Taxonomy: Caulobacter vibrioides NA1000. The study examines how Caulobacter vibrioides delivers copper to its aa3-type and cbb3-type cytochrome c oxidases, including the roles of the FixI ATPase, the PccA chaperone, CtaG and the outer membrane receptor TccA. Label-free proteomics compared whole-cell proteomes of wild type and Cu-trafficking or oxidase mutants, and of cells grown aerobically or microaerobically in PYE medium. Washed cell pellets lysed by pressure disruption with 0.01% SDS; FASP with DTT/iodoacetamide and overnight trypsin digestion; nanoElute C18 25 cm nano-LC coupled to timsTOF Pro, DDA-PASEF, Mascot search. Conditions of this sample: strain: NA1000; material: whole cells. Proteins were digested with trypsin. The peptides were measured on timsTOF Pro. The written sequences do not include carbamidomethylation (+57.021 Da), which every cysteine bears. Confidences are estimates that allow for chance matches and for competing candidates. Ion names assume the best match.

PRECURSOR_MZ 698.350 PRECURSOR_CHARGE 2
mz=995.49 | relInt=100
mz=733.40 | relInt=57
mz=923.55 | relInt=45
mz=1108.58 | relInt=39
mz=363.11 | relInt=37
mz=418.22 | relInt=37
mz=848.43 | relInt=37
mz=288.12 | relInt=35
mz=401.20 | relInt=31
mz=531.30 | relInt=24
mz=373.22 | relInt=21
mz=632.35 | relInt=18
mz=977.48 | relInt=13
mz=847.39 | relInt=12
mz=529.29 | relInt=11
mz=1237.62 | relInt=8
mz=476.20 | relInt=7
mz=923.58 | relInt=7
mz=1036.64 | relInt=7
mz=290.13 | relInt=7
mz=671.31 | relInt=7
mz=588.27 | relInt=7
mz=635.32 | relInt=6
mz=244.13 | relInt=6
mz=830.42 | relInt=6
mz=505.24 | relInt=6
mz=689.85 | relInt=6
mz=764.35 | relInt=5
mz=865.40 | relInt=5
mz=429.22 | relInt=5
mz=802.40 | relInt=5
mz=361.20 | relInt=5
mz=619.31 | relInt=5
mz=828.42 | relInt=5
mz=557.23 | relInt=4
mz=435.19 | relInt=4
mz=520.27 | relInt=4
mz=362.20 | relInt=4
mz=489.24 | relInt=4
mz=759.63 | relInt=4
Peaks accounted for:
mz,ion
361.20,y_2 +WR
418.22,y_3 +G
531.30,y_4 +I
632.35,y_5 +T
733.40,y_6 +T
848.43,y_7 +D
995.49,y_8 +F
1108.58,y_9 +I
1237.62,y_10 +E
619.31,y_10²⁺
288.12,b_3 +SAE
401.20,b_4 +I
764.35,b_7 +FDT
865.40,b_8 +T
830.42,y_7-H2O
977.48,y_8-H2O
489.24,y_8-H2O²⁺
847.39,b_8-H2O
689.85,prec-NH3²⁺
Suggested sequence: SAEIFDTTIGWR
Confidence in the match: 99%
Formula: C63H94N16O20 | Calculated mass: 1394.6830 Da | Matched intensity: 68% | Backbone bonds with an ion: 9 of 11 | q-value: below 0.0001